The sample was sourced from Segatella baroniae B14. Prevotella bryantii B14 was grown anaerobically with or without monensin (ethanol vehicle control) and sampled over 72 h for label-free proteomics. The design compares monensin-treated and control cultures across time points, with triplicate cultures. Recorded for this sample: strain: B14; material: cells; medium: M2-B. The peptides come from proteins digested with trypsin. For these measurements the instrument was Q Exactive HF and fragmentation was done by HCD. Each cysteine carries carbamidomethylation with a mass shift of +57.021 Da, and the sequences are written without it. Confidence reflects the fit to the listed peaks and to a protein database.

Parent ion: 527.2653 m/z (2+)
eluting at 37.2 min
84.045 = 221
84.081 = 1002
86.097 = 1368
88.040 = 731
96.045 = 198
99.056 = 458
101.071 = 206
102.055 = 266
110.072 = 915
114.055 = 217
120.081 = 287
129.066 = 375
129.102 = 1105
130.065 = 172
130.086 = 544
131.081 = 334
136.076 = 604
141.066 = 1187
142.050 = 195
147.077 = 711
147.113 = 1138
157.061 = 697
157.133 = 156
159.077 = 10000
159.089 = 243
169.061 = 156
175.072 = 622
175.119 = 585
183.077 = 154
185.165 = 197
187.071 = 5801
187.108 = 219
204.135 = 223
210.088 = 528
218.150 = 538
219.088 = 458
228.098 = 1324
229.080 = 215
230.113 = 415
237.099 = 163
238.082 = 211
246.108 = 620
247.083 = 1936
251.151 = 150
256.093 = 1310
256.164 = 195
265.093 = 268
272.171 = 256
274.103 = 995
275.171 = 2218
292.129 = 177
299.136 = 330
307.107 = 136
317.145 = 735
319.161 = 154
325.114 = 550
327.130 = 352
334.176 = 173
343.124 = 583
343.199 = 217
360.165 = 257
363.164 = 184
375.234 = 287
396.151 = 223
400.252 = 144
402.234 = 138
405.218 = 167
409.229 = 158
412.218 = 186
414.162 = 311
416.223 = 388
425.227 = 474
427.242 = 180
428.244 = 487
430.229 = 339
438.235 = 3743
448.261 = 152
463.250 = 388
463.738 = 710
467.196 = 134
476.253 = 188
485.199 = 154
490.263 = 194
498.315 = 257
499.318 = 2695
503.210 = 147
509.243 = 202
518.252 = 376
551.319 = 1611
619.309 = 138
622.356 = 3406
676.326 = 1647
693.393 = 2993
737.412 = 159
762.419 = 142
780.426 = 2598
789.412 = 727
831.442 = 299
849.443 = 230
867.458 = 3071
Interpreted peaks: 147.113 [y1 +K]; 218.150 [y2 +A]; 275.171 [y3 +G]; 438.235 [y4 +Y]; 551.319 [y5 +I]; 622.356 [y6 +A]; 693.393 [y7 +A]; 780.426 [y8 +S]; 867.458 [y9 +S]; 187.071 [b2 +DA]; 274.103 [b3 +S]; 503.210 [b6 +SAA]; 129.102 [y1-H2O]; 130.086 [y1-NH3]; 762.419 [y8-H2O]; 849.443 [y9-H2O]; 425.227 [y9-H2O^2]; 169.061 [b2-H2O]; 256.093 [b3-H2O]; 343.124 [b4-H2O]; 414.162 [b5-H2O]; 485.199 [b6-H2O]; 88.040 [a1]; 159.077 [a2]; 246.108 [a3]; 101.071 [GA-CO internal]; 129.066 [GA internal]; 147.077 [SS-CO internal]; 157.061 [SS-H2O internal]; 175.072 [SS internal]; 230.113 [SAA internal]; 256.164 [AAI internal]; 292.129 [YGA internal]; 317.145 [ASSA internal]; 334.176 [IYG internal]; 343.199 [SAAI internal]; 84.081 [K-NH3 immonium]; 86.097 [L/I immonium]; 136.076 [Y immonium]
Peptide call: DASSAAIYGAK, confident
Modifications: none | Formula: C45H72N12O17 | Calculated monoisotopic mass: 1052.5138 Da | Error: +2.1 ppm | Intensity explained: 68% | Bond coverage: 9 of 10 | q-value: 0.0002 | Measured neutral mass: 1052.516 Da | Residues whose order the peaks leave open: D1-A2